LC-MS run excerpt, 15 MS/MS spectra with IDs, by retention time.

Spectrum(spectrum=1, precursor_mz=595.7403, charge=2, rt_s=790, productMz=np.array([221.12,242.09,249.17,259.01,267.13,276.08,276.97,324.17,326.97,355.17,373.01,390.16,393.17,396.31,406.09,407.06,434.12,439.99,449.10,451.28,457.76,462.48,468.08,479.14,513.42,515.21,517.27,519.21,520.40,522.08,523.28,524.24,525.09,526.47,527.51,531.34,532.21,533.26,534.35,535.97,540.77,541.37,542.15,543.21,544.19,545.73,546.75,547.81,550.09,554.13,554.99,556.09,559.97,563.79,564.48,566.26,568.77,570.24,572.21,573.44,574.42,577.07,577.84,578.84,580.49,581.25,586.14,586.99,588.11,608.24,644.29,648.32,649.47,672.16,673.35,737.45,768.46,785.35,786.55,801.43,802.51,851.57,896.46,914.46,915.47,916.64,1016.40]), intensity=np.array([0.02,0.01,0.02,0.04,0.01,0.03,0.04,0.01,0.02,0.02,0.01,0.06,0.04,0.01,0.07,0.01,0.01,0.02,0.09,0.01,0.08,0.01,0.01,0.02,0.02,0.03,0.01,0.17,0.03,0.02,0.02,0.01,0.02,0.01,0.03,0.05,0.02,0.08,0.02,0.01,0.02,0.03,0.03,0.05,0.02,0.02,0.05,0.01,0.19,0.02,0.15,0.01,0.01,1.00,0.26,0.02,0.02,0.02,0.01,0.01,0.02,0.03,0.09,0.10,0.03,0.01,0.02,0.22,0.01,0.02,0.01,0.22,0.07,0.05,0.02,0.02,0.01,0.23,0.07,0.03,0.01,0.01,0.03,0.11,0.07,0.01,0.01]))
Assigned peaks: {"276.08": "y2 +TR", "390.16": "y3 +N", "519.21": "y4 +E", "648.32": "y5 +E", "785.35": "y6 +H", "393.17": "y6^2", "914.46": "y7 +E", "457.76": "y7^2", "276.97": "b2 +M(+15.99)E", "406.09": "b3 +E", "543.21": "b4 +H", "672.16": "b5 +E", "896.46": "y7-H2O", "259.01": "b2-H2O", "249.17": "a2", "515.21": "a4", "586.99": "precursor-H2O^2", "407.06": "b3 13C", "520.40": "y4 13C", "544.19": "b4 13C", "649.47": "y5 13C", "673.35": "b5 13C", "786.55": "y6 13C", "915.47": "y7 13C"}
Possible identities:
1. M(+15.99)EEHEENTR, very strong, 99%

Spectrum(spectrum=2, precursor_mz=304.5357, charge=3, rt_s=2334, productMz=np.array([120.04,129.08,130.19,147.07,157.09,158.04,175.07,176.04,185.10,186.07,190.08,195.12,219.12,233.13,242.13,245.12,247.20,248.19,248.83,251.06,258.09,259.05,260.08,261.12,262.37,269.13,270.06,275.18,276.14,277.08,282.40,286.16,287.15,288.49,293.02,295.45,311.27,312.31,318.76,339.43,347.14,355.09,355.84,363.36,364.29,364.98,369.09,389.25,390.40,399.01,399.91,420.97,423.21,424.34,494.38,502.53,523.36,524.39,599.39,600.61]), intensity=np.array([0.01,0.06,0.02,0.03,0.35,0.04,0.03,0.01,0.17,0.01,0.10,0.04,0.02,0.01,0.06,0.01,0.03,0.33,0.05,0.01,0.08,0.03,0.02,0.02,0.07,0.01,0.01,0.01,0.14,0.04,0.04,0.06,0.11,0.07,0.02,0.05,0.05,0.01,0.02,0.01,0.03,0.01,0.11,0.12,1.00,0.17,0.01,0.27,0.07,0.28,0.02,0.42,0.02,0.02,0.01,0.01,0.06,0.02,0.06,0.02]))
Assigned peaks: {"147.07": "y1 +K", "276.14": "y2 +E", "389.25": "y3 +L", "599.39": "y5 +PI", "364.29": "y6^2 +K", "420.97": "y7^2 +I", "185.10": "b2 +AI", "523.36": "b5 +KPI", "262.37": "b5^2", "318.76": "b6^2 +L", "129.08": "y1-H2O", "157.09": "a2", "390.40": "y3 13C", "524.39": "b5 13C"}
Possible identities:
1. AIKPILEK, very strong, 99%

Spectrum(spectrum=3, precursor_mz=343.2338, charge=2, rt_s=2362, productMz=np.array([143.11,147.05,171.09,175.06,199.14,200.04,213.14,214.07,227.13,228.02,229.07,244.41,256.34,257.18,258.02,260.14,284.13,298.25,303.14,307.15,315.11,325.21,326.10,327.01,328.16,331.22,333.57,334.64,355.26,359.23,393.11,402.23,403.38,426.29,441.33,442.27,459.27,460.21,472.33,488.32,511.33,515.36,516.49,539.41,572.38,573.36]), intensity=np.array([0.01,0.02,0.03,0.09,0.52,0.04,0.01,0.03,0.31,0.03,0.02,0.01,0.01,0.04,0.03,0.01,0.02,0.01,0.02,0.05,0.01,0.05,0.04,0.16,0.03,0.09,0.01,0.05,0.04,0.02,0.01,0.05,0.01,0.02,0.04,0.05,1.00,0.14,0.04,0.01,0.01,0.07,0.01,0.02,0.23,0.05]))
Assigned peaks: {"331.22": "y3 +AIK", "402.23": "y4 +A", "515.36": "y5 +L", "171.09": "b2 +AV", "284.13": "b3 +L", "355.26": "b4 +A", "539.41": "b6 +AI", "403.38": "y4 13C", "516.49": "y5 13C"}
Possible identities:
1. AVLAAIK, strong, 90%

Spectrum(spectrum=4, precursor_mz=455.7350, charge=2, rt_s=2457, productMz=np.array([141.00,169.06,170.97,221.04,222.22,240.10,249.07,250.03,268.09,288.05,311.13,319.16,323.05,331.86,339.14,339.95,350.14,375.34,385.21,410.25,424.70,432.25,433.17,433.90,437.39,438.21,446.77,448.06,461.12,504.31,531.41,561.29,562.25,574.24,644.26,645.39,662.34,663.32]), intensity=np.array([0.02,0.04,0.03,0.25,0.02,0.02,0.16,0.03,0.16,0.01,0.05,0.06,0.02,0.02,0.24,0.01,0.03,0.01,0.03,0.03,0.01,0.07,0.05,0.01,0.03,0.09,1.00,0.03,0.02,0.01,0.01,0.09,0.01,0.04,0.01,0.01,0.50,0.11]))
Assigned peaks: {"561.29": "y5", "662.34": "y6 +T", "249.07": "b2 +TF", "350.14": "b3 +T", "221.04": "a2", "446.77": "precursor-H2O^2", "562.25": "y5 13C", "663.32": "y6 13C"}
Possible identities:
1. TFTGESLR, very strong, 99%

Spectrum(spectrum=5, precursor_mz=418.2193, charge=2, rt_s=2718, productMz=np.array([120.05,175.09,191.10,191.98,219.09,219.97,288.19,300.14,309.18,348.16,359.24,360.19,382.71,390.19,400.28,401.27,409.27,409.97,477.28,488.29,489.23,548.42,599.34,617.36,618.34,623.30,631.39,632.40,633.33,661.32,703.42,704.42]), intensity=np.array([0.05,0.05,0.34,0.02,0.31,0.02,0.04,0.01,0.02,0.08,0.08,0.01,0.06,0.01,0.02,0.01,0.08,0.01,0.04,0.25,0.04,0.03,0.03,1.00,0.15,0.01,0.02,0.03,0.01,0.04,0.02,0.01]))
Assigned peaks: {"175.09": "y1 +R", "288.19": "y2 +L", "359.24": "y3 +A", "488.29": "y4 +E", "617.36": "y5 +E", "309.18": "y5^2", "382.71": "y6^2 +F", "219.09": "b2 +AF", "348.16": "b3 +E", "477.28": "b4 +E", "548.42": "b5 +A", "661.32": "b6 +L", "599.34": "y5-H2O", "191.10": "a2", "409.27": "precursor-H2O^2", "120.05": "immonium F", "360.19": "y3 13C", "489.23": "y4 13C", "618.34": "y5 13C"}
Possible identities:
1. AFEEALR, very strong, 99%

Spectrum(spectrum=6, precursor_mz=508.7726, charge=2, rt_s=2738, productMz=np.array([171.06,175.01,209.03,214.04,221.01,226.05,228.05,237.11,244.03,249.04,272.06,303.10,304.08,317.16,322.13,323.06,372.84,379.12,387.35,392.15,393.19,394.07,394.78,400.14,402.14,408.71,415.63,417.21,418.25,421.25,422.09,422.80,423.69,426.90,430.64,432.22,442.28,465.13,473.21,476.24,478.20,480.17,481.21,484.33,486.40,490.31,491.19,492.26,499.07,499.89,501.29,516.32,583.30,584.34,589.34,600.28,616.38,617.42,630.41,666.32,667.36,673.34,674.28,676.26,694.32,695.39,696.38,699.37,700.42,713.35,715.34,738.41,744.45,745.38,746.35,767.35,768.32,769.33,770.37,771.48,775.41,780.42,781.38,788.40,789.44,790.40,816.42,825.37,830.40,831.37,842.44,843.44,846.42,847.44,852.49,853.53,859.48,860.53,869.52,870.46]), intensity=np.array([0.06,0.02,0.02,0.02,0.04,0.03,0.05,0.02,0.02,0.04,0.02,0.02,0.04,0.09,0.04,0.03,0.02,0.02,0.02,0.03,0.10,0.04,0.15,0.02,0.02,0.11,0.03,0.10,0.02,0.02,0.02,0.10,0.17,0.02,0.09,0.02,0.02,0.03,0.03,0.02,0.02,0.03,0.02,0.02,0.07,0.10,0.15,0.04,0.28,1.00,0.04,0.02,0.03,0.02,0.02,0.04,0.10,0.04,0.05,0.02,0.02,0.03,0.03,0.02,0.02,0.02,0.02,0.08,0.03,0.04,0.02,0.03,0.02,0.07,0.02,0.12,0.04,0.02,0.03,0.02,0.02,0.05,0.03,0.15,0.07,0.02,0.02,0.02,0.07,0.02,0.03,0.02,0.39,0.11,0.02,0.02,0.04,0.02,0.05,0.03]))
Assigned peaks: {"304.08": "y2 +ER", "417.21": "y3 +L", "516.32": "y4 +V", "630.41": "y5 +N", "745.38": "y6 +D", "846.42": "y7 +T", "423.69": "y7^2", "171.06": "b2 +AV", "272.06": "b3 +T", "501.29": "b5 +DN", "600.28": "b6 +V", "713.35": "b7 +L", "842.44": "b8 +E", "583.30": "b6-NH3", "696.38": "b7-NH3", "499.89": "precursor-H2O^2", "418.25": "y3 13C", "746.35": "y6 13C", "847.44": "y7 13C"}
Possible identities:
1. AVTDNVLER, very strong, 99%

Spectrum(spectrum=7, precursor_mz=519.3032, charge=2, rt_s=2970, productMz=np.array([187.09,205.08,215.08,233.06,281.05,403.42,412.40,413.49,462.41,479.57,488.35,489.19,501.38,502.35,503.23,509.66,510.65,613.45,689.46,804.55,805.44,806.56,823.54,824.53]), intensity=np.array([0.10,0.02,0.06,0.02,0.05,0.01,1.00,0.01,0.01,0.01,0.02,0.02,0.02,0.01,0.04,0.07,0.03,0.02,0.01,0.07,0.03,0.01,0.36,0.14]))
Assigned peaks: {"613.45": "y5", "823.54": "y7 +PL", "412.40": "y7^2", "215.08": "b2 +TI", "187.09": "a2", "824.53": "y7 13C"}
Possible identities:
1. TIPLSLHEK, strong, 90%

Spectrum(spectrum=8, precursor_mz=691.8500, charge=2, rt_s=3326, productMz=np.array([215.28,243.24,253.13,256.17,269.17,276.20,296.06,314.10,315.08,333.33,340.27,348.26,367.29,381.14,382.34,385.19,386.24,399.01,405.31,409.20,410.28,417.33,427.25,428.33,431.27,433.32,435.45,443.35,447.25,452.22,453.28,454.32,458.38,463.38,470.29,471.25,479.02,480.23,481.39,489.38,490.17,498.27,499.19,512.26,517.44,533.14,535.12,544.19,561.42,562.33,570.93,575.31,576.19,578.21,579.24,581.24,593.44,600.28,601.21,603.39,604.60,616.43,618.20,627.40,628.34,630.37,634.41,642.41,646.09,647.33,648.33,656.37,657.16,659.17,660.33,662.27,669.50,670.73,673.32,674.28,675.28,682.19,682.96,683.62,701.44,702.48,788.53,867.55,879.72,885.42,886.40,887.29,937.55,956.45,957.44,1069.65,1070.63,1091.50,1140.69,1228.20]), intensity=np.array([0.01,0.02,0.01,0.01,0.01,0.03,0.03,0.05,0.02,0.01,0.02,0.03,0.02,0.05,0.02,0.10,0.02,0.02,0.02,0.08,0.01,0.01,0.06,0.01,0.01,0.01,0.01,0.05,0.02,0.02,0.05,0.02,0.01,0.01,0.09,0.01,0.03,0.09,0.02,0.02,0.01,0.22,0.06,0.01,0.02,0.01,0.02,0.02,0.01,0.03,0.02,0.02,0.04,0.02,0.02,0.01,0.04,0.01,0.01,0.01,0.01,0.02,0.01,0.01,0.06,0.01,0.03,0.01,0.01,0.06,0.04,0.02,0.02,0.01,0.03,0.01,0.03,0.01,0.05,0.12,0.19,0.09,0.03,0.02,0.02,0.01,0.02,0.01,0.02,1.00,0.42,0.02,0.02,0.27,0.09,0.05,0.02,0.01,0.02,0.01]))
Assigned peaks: {"489.38": "y4", "701.44": "y6 +PD", "885.42": "y8 +PS", "443.35": "y8^2", "956.45": "y9 +A", "1069.65": "y10 +L", "570.93": "y11^2 +A", "314.10": "b3 +EIA", "427.25": "b4 +L", "498.27": "b5 +A", "296.06": "b3-H2O", "409.20": "b4-H2O", "480.23": "b5-H2O", "470.29": "a5", "410.28": "b4-H2O 13C", "428.33": "b4 13C", "481.39": "b5-H2O 13C", "499.19": "b5 13C", "702.48": "y6 13C", "886.40": "y8 13C", "957.44": "y9 13C", "1070.63": "y10 13C"}
Possible identities:
1. EIALAPSPDQADR, very strong, 99%

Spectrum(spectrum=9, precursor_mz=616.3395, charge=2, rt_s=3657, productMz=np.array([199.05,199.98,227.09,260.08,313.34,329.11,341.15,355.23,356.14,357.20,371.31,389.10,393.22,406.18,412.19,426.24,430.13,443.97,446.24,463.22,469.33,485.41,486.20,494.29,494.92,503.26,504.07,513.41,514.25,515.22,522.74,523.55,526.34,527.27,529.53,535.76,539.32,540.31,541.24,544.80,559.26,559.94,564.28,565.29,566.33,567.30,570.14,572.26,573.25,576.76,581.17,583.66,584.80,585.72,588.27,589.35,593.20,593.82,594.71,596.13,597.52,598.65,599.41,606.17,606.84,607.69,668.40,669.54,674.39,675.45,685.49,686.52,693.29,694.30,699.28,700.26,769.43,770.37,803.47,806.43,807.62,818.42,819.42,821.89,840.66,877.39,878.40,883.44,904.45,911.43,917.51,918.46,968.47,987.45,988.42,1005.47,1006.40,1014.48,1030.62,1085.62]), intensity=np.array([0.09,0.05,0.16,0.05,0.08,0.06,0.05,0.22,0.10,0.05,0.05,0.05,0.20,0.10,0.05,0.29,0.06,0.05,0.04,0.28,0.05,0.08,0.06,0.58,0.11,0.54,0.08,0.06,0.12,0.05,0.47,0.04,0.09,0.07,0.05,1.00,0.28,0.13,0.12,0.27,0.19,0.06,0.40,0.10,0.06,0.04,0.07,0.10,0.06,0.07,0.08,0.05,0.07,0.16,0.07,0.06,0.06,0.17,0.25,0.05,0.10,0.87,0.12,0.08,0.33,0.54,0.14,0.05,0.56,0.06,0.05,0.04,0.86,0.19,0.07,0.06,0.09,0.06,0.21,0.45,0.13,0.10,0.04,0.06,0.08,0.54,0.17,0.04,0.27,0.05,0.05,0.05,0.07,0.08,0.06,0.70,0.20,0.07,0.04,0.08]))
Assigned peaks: {"406.18": "y4", "463.22": "y5 +G", "564.28": "y6 +T", "693.29": "y7 +E", "806.43": "y8 +I", "877.39": "y9 +A", "1005.47": "y10 +Q", "503.26": "y10^2", "227.09": "b2 +LI", "355.23": "b3 +Q", "426.24": "b4 +A", "539.32": "b5 +I", "668.40": "b6 +E", "769.43": "b7 +T", "883.44": "b9 +GG", "1014.48": "b10 +M", "1085.62": "b11 +A", "446.24": "y5-NH3", "987.45": "y10-H2O", "199.05": "a2", "607.69": "precursor-H2O^2", "540.31": "b5 13C", "565.29": "y6 13C", "669.54": "b6 13C", "694.30": "y7 13C", "807.62": "y8 13C", "878.40": "y9 13C", "1006.40": "y10 13C"}
Possible identities:
1. LIQAIETGGMAK, very strong, 99%

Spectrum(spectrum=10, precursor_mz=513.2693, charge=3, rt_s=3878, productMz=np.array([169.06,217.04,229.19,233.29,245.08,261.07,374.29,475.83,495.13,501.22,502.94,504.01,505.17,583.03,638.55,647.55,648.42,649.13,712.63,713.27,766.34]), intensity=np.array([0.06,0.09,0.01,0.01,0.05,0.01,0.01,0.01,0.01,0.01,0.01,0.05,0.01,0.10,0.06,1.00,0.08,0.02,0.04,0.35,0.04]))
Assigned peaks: {"583.03": "y10^2", "647.55": "y11^2 +E", "713.27": "y12^2 +M", "245.08": "b2 +IM", "638.55": "y11-H2O^2", "217.04": "a2"}
Possible identities:
1. IMEYIEIGKQEGK, strong, 90%

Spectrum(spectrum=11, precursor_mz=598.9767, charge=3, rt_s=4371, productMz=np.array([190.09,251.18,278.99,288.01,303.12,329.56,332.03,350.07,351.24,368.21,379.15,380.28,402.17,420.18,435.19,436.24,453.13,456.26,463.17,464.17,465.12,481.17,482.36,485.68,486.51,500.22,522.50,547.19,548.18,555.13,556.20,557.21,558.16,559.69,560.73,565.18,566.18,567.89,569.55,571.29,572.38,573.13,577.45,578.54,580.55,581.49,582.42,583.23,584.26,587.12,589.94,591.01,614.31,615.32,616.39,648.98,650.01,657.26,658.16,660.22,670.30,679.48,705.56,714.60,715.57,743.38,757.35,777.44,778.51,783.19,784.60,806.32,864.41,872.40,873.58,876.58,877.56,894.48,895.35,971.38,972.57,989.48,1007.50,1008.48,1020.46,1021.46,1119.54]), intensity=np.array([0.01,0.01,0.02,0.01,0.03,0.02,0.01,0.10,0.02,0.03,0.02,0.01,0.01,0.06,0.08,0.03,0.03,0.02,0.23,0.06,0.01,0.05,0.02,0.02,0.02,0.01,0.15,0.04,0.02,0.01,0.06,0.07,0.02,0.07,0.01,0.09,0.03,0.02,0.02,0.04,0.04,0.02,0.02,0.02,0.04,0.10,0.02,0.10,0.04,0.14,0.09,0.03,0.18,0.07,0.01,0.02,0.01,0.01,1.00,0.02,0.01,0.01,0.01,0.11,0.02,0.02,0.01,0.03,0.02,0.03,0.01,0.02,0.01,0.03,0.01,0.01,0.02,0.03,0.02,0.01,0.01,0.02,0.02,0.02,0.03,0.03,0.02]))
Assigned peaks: {"420.18": "y4", "557.21": "y5 +H", "379.15": "y7^2 +VT", "872.40": "y8 +D", "559.69": "y10^2 +FV", "714.60": "y13^2 +LPV", "522.50": "y14^3 +H", "368.21": "b3 +ETH", "481.17": "b4 +L", "350.07": "b3-H2O", "463.17": "b4-H2O", "806.32": "b7-H2O", "1020.46": "b9-H2O", "658.16": "y6 or y12^2", "351.24": "b3-H2O 13C", "464.17": "b4-H2O 13C", "558.16": "y5 13C", "873.58": "y8 13C"}
Possible identities:
1. ETHLPVFVDVTHSTGR, very strong, 99%

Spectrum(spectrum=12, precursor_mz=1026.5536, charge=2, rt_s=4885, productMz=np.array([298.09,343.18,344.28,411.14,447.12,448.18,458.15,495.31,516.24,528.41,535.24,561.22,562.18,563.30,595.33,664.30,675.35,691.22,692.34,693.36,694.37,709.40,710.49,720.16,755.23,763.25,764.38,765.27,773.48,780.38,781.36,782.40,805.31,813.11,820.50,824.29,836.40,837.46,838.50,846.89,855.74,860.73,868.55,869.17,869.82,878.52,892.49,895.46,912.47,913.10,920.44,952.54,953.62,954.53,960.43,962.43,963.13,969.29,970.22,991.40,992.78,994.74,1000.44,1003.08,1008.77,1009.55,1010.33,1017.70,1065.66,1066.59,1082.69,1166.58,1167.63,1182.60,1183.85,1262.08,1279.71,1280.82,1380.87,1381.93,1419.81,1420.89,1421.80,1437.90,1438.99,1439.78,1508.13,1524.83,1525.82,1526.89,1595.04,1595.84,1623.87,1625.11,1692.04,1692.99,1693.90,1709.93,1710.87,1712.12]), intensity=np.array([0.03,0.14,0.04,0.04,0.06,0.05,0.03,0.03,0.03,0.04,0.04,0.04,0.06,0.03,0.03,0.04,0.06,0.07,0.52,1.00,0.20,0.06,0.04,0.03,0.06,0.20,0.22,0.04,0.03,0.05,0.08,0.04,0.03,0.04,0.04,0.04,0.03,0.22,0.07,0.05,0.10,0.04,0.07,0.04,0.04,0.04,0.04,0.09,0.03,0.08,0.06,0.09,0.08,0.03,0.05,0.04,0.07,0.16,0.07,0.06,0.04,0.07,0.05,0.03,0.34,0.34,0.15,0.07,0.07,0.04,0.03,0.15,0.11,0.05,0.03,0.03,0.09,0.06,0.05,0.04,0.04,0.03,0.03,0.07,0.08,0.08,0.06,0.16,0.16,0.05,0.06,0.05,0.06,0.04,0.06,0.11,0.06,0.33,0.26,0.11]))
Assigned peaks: {"343.18": "y3 +PVK", "458.15": "y4 +D", "595.33": "y5 +H", "709.40": "y6 +N", "837.46": "y7 +K", "952.54": "y8 +D", "1065.66": "y9 +L", "1166.58": "y10 +T", "1279.71": "y11 +L", "1380.87": "y12 +T", "1437.90": "y13 +G", "1524.83": "y14 +S", "763.25": "y14^2", "1623.87": "y15 +V", "912.47": "y17^2 +SL", "969.29": "y18^2 +L", "528.41": "b5", "773.48": "b8 +SGT", "1709.93": "b16", "855.74": "b16^2", "692.34": "y6-NH3", "820.50": "y7-NH3", "1419.81": "y13-H2O", "298.09": "b3-H2O", "411.14": "b4-H2O", "868.55": "b9-H2O", "1082.69": "b11-H2O", "1692.99": "b16-NH3", "838.50": "y7 13C", "1066.59": "y9 13C", "1167.63": "y10 13C", "1280.82": "y11 13C", "1381.93": "y12 13C", "1420.89": "y13-H2O 13C", "1438.99": "y13 13C", "1525.82": "y14 13C", "1693.90": "b16-NH3 13C", "1710.87": "b16 13C"}
Possible identities:
1. DLSLVSGTLTLDKNHDPVK, very strong, 99%

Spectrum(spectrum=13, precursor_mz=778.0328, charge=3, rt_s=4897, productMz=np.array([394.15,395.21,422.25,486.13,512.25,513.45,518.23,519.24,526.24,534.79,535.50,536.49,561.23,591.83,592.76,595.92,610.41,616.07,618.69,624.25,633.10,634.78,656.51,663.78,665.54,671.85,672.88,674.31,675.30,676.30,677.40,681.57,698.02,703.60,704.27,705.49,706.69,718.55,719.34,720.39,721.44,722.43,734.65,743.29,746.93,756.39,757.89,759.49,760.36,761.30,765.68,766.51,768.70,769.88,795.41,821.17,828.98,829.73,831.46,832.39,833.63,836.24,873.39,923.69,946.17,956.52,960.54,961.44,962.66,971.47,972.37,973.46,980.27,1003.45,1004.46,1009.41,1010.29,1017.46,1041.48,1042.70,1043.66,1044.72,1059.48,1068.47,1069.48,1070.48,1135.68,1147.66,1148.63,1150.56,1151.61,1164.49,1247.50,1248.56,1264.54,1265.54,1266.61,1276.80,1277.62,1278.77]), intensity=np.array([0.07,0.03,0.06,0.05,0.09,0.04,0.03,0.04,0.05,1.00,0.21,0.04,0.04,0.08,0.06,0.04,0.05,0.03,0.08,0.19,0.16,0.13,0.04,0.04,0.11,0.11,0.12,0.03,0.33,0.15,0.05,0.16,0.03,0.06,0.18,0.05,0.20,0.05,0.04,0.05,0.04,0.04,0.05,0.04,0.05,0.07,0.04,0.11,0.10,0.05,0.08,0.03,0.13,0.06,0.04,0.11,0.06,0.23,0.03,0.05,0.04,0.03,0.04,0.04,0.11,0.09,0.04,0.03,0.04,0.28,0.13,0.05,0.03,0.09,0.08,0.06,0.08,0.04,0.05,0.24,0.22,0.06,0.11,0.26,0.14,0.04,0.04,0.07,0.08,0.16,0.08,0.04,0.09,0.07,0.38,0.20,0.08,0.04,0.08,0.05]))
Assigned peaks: {"422.25": "y3 +C(+57.02)DK", "675.30": "y6 +PGV", "971.47": "y9 +PAQ", "1068.47": "y10 +P", "534.79": "y10^2", "591.83": "y11^2 +N", "665.54": "y12^2 +F", "1003.45": "b9", "1150.56": "b10 +F", "1264.54": "b11 +N", "633.10": "b11^2", "681.57": "b12^2 +P", "765.68": "b14^2 +PA", "829.73": "b15^2 +Q", "561.23": "y5-NH3", "1247.50": "b11-NH3", "624.25": "b11-NH3^2 or b11-H2O^2", "676.30": "y6 13C", "972.37": "y9 13C", "1069.48": "y10 13C", "1151.61": "b10 13C", "1248.56": "b11-NH3 13C", "1265.54": "b11 13C"}
Possible identities:
1. SC(+57.02)GATYHLLFNPPAQPGVC(+57.02)DK, strong, 90%

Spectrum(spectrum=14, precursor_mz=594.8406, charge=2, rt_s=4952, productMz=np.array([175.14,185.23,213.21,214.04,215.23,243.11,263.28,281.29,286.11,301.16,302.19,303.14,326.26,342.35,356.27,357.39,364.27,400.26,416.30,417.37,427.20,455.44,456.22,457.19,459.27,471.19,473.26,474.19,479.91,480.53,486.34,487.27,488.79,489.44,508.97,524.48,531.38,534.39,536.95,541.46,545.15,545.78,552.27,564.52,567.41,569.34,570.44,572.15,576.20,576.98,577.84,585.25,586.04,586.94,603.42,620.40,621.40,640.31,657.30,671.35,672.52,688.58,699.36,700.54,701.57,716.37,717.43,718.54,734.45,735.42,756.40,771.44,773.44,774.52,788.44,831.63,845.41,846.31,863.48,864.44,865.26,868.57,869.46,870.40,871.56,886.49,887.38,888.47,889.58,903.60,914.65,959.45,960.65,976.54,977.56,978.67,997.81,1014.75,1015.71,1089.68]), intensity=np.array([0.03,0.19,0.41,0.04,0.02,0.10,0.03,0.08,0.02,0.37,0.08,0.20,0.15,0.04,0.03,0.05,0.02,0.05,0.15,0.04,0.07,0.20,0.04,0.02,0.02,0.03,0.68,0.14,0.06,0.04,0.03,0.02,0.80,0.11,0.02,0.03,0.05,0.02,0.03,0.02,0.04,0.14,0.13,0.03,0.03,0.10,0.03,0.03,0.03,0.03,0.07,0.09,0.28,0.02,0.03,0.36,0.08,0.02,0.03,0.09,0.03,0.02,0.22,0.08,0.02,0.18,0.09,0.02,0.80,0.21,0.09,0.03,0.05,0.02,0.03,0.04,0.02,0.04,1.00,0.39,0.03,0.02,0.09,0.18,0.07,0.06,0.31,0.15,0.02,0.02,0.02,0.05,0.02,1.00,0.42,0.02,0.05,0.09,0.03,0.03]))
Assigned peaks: {"175.14": "y1 +R", "303.14": "y2 +Q", "416.30": "y3 +L", "473.26": "y4 +G", "620.40": "y5 +F", "734.45": "y6 +N", "863.48": "y7 +E", "976.54": "y8 +I", "488.79": "y8^2", "1089.68": "y9 +L", "213.21": "b2 +VL", "326.26": "b3 +I", "455.44": "b4 +E", "569.34": "b5 +N", "716.37": "b6 +F", "773.44": "b7 +G", "886.49": "b8 +L", "1014.75": "b9 +Q", "603.42": "y5-NH3", "845.41": "y7-H2O", "552.27": "b5-NH3", "699.36": "b6-NH3", "756.40": "b7-NH3", "868.57": "b8-H2O", "869.46": "b8-NH3", "185.23": "a2", "586.04": "precursor-H2O^2", "417.37": "y3 13C", "474.19": "y4 13C", "570.44": "b5 13C", "621.40": "y5 13C", "700.54": "b6-NH3 13C", "735.42": "y6 13C", "774.52": "b7 13C", "864.44": "y7 13C", "977.56": "y8 13C", "1015.71": "b9 13C"}
Possible identities:
1. VLIENFGLQR, very strong, 99%

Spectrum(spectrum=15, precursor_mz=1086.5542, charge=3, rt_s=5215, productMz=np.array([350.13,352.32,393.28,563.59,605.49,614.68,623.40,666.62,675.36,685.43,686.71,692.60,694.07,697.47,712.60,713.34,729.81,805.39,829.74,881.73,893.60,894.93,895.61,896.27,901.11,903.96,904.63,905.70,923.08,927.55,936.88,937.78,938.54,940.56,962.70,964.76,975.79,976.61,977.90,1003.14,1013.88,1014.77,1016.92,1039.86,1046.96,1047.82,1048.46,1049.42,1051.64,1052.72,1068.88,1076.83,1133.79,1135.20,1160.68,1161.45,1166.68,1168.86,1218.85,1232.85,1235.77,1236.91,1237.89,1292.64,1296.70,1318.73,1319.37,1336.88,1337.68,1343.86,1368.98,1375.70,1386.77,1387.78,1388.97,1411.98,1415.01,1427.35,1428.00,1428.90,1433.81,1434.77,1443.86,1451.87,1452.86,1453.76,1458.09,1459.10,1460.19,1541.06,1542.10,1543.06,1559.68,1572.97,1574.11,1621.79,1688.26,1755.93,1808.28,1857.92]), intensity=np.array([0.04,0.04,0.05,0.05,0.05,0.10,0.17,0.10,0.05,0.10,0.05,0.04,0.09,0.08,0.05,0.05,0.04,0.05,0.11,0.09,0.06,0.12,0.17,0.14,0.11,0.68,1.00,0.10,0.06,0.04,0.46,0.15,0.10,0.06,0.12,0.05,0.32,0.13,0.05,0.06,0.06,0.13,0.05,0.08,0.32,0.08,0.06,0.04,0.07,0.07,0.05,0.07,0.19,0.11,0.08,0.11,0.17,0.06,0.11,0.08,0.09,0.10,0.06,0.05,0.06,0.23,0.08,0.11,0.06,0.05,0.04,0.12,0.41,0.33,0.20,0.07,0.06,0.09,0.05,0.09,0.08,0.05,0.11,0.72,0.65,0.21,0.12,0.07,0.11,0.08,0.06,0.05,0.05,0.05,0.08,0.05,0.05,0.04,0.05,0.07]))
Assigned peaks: {"666.62": "y6", "975.79": "y9 +PVI", "1076.83": "y10 +T", "1133.79": "y11 +G", "1232.85": "y12 +V", "1386.77": "y14 +PG", "694.07": "y14^2", "1458.09": "y15 +A", "1572.97": "y16 +D", "903.96": "y18^2 +PH", "1046.96": "y21^2 +GLD", "1160.68": "y23^2 +LD", "962.70": "y28^3", "1014.77": "y30^3 +GV", "623.40": "b6", "1051.64": "b10", "1166.68": "b11 +D", "1336.88": "b13 +GL", "1451.87": "b14 +D", "901.11": "b17^2 +PHD", "936.88": "b18^2 +A", "1013.88": "b20^2 +PG", "1296.70": "b26^2", "1368.98": "y14-H2O", "605.49": "b6-H2O", "1433.81": "b14-H2O", "976.61": "y9 13C", "1387.78": "y14 13C", "1434.77": "b14-H2O 13C", "1452.86": "b14 13C", "1459.10": "y15 13C"}
Possible identities:
1. TDGVHLSLDLDGLDPHDAPGVGTPVIGGLTYR, strong, 90%

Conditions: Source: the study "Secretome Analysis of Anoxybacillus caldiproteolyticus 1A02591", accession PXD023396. The sample was prepared from Thermaerobacillus caldiproteolyticus. The sample: strain: 1A02591; material: culture supernatant (secretome); medium: casein medium (0.3% casein, 0.2% yeast extract, artificial seawater, pH 7.5); time: 12 h growth at 55°C; extract: TCA/acetone precipitated proteins, trypsin digest; genome: JAEILW000000000. Proteolysis: trypsin. MS instrument: LTQ Orbitrap Elite | fragmentation: CID. Fragment tolerance: 0.5 m/z.